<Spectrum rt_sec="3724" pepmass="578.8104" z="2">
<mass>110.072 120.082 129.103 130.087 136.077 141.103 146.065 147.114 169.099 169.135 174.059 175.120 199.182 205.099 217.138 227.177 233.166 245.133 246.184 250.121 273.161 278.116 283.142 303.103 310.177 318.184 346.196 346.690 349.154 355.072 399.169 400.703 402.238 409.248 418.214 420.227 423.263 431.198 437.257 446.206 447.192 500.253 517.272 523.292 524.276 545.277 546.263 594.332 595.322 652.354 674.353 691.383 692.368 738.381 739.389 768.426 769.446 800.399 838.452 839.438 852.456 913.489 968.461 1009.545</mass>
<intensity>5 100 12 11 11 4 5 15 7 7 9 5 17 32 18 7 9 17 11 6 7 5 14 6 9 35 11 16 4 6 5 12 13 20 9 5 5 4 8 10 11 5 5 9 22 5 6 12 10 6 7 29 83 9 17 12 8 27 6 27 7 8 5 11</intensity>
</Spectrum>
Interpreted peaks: 147.114 (y1 +K), 246.184 (y2 +V), 409.248 (y3 +Y), 524.276 (y4 +N(deam)), 692.368 (y6 +PA), 346.690 (y6++), 839.438 (y7 +F), 420.227 (y7++), 1009.545 (y9 +GL), 205.099 (b2 +FG), 318.184 (b3 +L), 129.103 (y1-H2O), 130.087 (y1-NH3), 141.103 (int(PA-CO)), 169.099 (int(PA)), 431.198 (int(FPAN(deam))), 447.192 (int(PAN(deam)Y)), 546.263 (int(PAN(deam)YV)), 120.082 (Imm-F), 136.077 (Imm-Y)
Candidates, best first:
- FGLFPAN(deam)YVK (99%)
Calculated monoisotopic mass: 1155.5964 Da | Protein match: Hematopoietic lineage cell-specific protein (HCLS1, P14317)

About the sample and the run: Taxon: Homo sapiens. The technique used to fragment the peptides was HCD.